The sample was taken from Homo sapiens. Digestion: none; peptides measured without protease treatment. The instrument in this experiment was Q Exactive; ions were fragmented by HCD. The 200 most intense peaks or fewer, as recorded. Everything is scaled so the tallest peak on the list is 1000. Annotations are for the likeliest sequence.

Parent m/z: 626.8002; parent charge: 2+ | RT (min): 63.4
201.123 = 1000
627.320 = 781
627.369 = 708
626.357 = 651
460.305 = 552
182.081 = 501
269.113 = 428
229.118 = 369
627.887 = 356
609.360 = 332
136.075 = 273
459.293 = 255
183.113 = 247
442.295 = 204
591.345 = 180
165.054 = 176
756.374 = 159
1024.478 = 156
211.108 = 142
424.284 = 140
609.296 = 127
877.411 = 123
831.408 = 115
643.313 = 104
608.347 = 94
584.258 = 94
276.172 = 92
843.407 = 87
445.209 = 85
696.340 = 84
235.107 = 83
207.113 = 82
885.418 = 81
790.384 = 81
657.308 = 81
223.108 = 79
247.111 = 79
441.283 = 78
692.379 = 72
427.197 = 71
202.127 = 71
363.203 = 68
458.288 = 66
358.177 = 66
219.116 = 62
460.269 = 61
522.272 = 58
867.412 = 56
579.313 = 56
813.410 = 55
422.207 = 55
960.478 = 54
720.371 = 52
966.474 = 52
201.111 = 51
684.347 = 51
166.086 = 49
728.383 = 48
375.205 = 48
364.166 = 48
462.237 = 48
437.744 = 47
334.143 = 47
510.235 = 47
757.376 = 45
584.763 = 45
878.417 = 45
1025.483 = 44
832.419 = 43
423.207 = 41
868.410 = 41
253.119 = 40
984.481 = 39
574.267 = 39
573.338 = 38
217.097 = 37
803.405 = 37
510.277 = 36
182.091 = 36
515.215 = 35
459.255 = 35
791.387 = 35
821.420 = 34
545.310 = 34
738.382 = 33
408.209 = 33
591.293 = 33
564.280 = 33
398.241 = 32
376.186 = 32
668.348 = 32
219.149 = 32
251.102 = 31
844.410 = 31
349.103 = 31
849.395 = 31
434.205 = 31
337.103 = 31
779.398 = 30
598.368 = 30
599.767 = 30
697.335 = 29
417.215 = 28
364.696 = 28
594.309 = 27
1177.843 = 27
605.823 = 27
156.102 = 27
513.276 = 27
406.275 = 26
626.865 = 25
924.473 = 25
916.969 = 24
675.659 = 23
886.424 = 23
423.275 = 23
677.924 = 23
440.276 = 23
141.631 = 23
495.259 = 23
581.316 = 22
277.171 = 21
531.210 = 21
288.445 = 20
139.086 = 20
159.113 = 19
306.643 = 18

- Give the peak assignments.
  182.081 (y1+), 269.113 (y2+), 515.215 (y4+), 643.313 (y5+), 790.384 (y6+), 877.411 (y7+), 1024.478 (y8+), 229.118 (b2+), 376.186 (b3+), 738.382 (b6+), 885.418 (b7+), 984.481 (b8+), 251.102 (y2-H2O+), 579.313 (y5-CH4SO+), 813.410 (y7-CH4SO+), 960.478 (y8-CH4SO+), 211.108 (b2-H2O+), 358.177 (b3-H2O+), 445.209 (b4-H2O+), 720.371 (b6-H2O+), 821.420 (b7-CH4SO+), 867.412 (b7-H2O+), 434.205 (b7-H2O++), 966.474 (b8-H2O+), 201.123 (a2+), 334.143 (int. M[+15.9949]VS), 363.203 (int. SFK), 375.205 (int. KM[+15.9949]V), 423.207 (int. FKM[+15.9949]), 462.237 (int. KM[+15.9949]VS), 510.235 (int. SFKM[+15.9949]), 522.272 (int. FKM[+15.9949]V), 136.075 (Y immonium), 202.127 (a2+ isotope), 791.387 (y6+ isotope), 868.410 (b7-H2O+ isotope), 878.417 (y7+ isotope), 886.424 (b7+ isotope), 1025.483 (y8+ isotope)

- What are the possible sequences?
  EVFSFKM[+15.9949]VSY, very high

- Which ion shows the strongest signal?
  m/z 201.123 is identified as a2+, representing the first 2 residues (EV), charge 1+, minus CO.

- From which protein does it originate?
  Intermembrane lipid transfer protein VPS13A (VPS13A, Q96RL7), residues 1121 to 1130.

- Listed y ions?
  y1, y2, y4, y5, y6, y7 and y8.